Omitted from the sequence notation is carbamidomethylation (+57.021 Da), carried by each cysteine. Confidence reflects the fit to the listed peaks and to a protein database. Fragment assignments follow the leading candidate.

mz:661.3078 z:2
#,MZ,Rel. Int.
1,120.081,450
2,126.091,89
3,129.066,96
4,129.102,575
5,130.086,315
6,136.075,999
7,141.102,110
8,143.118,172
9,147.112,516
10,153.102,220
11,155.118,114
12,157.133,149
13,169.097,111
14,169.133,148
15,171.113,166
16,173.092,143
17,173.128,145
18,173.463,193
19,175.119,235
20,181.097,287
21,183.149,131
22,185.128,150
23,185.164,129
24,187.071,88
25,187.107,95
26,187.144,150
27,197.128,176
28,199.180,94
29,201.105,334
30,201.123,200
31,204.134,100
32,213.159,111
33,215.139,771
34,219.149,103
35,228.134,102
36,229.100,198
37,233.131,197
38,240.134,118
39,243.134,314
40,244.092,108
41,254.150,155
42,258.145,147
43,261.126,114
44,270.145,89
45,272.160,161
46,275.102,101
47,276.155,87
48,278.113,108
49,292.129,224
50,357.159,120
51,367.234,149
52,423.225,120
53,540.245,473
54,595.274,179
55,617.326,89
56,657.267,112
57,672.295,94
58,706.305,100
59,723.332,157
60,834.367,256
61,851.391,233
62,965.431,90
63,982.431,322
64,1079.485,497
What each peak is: y1 at 147.112; y2 at 276.155; y3 at 423.225; y5 at 595.274; y6 at 723.332; y7 at 851.391; y8 at 982.431; y9 at 1079.485; y9²⁺ at 540.245; b2 at 243.134; y1-H2O at 129.102; y1-NH3 at 130.086; y2-H2O at 258.145; y6-NH3 at 706.305; y7-NH3 at 834.367; a2 at 215.139; PMQ internal at 357.159; PMQQGD internal at 657.267; imm(F) at 120.081
Candidate: LEPMQQGDFEK (prob. 99%)
Mods: none
Formula: C57H88N14O20S
Calculated monoisotopic mass: 1320.6020 Da
Error: -0.7 ppm
Explained intensity: 44%

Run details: The peptides result from digestion with trypsin. Instrument = Orbitrap Fusion; fragmentation = HCD.